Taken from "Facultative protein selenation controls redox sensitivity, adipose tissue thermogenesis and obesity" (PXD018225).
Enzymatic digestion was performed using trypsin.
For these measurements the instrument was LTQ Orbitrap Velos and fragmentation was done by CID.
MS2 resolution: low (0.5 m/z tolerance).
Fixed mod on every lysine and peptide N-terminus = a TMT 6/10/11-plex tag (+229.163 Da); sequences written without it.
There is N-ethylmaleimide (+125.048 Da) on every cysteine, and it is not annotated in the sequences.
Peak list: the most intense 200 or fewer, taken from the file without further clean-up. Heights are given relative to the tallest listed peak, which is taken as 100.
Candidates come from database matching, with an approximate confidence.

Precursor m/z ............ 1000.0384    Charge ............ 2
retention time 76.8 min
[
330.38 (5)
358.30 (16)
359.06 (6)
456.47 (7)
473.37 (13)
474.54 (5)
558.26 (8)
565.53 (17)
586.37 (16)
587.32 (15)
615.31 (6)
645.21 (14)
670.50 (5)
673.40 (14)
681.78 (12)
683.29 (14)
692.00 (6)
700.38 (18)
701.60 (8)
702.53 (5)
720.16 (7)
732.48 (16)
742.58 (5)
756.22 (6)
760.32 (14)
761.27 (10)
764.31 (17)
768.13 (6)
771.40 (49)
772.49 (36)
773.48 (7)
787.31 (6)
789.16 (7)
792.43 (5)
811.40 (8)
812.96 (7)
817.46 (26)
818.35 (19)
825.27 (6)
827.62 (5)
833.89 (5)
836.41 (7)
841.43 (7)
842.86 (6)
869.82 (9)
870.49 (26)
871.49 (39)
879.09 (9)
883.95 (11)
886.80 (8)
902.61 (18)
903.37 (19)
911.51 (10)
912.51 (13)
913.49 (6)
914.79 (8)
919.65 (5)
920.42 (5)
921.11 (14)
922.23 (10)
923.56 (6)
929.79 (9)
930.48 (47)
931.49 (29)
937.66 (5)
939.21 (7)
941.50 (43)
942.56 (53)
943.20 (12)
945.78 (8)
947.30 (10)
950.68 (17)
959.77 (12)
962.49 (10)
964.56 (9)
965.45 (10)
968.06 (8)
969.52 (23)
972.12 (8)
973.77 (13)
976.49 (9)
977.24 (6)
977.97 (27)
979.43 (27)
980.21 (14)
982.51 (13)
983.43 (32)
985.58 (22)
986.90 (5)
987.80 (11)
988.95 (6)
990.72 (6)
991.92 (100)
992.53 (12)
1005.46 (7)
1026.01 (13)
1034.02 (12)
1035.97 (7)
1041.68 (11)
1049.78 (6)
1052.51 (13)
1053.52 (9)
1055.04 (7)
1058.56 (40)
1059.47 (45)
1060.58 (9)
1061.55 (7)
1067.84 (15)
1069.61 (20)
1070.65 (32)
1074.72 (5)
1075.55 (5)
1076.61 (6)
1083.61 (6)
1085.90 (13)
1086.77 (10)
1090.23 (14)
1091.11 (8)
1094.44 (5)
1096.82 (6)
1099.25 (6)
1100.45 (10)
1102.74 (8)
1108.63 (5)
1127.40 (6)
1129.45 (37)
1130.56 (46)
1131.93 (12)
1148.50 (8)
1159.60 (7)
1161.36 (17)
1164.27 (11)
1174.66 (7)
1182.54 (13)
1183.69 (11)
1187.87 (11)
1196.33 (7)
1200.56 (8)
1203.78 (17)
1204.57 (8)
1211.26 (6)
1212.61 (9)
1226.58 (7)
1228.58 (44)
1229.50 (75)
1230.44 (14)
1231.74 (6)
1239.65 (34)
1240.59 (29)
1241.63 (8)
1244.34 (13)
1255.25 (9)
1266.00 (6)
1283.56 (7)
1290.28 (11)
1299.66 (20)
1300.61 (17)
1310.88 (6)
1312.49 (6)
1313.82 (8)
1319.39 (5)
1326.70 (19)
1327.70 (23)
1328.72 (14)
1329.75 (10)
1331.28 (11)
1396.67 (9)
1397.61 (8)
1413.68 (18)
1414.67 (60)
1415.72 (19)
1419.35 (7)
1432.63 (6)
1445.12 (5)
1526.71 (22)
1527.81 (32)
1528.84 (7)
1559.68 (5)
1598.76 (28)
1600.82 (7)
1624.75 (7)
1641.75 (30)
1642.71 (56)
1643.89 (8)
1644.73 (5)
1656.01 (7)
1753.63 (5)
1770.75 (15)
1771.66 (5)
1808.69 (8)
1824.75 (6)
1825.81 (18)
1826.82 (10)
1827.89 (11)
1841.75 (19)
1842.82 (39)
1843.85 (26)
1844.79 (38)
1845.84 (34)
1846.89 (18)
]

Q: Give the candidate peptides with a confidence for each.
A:
1. QCSSGLQAVANIAGGIR, 0.99

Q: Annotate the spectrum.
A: 358.30 (b1); 473.37 (y5); 474.54 (y5 isotope); 558.26 (a2); 586.37 (y6); 645.21 (a3); 673.40 (b3); 683.29 (y7-17); 700.38 (y7); 760.32 (b4); 771.40 (y8); 817.46 (b5); 870.49 (y9); 930.48 (b6); 931.49 (b6 isotope); 941.50 (y10); 991.92 (prec-17^2); 1052.51 (y11-17); 1053.52 (y11-17 isotope); 1058.56 (b7); 1069.61 (y11); 1129.45 (b8); 1182.54 (y12); 1183.69 (y12 isotope); 1200.56 (a9); 1228.58 (b9); 1239.65 (y13); 1240.59 (y13 isotope); 1299.66 (b10); 1300.61 (b10 isotope); 1326.70 (y14); 1396.67 (b11-17 or y15-17); 1413.68 (b11 or y15); 1526.71 (b12); 1624.75 (y16-17); 1641.75 (y16)